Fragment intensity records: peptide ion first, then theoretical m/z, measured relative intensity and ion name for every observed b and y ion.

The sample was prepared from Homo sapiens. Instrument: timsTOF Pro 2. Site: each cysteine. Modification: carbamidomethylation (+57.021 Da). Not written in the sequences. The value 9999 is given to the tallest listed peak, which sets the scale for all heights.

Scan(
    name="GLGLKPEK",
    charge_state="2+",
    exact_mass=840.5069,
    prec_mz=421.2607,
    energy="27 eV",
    mzs=[228.134, 276.155, 341.218, 373.208, 469.313, 501.303, 566.366, 614.387, 671.409, 695.409, 784.493],
    intensities=[809, 616, 469, 4370, 570, 2878, 570, 892, 9999, 497, 368],
    label=["b3+", "y2+", "b4+", "y3+", "b5+", "y4+", "b6+", "y5+", "y6+", "b7+", "y7+"]
)

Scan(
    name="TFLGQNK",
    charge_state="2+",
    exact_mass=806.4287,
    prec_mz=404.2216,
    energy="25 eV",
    mzs=[249.123, 261.156, 362.207, 389.214, 446.236, 559.320, 661.330, 706.388],
    intensities=[1084, 2265, 608, 558, 2922, 9999, 345, 1256],
    label=["b2+", "y2+", "b3+", "y3+", "y4+", "y5+", "b6+", "y6+"]
)

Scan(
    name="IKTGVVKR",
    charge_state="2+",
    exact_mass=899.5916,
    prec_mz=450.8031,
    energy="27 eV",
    mzs=[242.186, 400.255, 402.282, 499.324, 501.351, 558.372, 598.392, 659.420, 726.487, 787.515],
    intensities=[743, 1566, 1144, 1265, 1466, 944, 522, 9999, 984, 1908],
    label=["b2+", "b4+", "y3+", "b5+", "y4+", "y5+", "b6+", "y6+", "b7+", "y7+"]
)

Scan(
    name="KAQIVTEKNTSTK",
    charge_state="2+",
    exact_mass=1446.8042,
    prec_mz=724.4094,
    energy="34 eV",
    mzs=[328.198, 335.193, 441.282, 540.350, 550.283, 678.378, 770.441, 807.421, 898.536, 908.468, 1007.537, 1012.579, 1113.626, 1120.621, 1200.658, 1248.679, 1319.717],
    intensities=[5883, 4707, 2470, 5058, 8354, 7177, 6703, 4118, 2588, 1177, 8940, 6235, 2824, 7060, 2942, 3999, 9999],
    label=["b3+", "y3+", "b4+", "b5+", "y5+", "y6+", "b7+", "y7+", "b8+", "y8+", "y9+", "b9+", "b10+", "y10+", "b11+", "y11+", "y12+"]
)

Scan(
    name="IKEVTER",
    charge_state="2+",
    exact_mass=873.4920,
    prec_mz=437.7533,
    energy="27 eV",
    mzs=[242.186, 304.162, 371.229, 405.209, 470.297, 504.278, 571.345, 633.320, 700.388, 761.415],
    intensities=[373, 318, 566, 835, 380, 2885, 449, 9999, 311, 1871],
    label=["b2+", "y2+", "b3+", "y3+", "b4+", "y4+", "b5+", "y5+", "b6+", "y6+"]
)

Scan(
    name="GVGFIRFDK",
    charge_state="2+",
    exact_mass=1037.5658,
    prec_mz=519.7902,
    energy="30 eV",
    mzs=[214.119, 262.140, 361.187, 409.208, 565.309, 630.372, 678.393, 777.441, 825.462, 882.483, 892.468, 981.552],
    intensities=[788, 379, 339, 659, 609, 249, 2715, 579, 1147, 9999, 1747, 309],
    label=["b3+", "y2+", "b4+", "y3+", "y4+", "b6+", "y5+", "b7+", "y6+", "y7+", "b8+", "y8+"]
)

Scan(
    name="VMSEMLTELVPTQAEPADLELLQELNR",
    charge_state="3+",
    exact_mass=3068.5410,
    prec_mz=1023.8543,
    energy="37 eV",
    mzs=[289.162, 402.246, 531.289, 659.347, 691.315, 705.883, 770.404, 772.431, 885.515, 969.002, 1014.558, 1018.537, 1034.490, 1075.079, 1127.642, 1133.558, 1190.124, 1410.759, 1530.754, 1539.801],
    intensities=[7856, 6020, 4897, 3774, 4387, 9999, 6733, 8061, 7548, 6733, 3571, 6835, 4082, 8061, 7245, 4489, 7958, 5815, 2448, 3571],
    label=["y2+", "y3+", "y4+", "y5+", "b6+", "y12++", "y13++", "y6+", "y7+", "y17++", "y8+", "y18++", "b9+", "y19++", "y9+", "b10+", "y21++", "y12+", "b14+", "y13+"]
)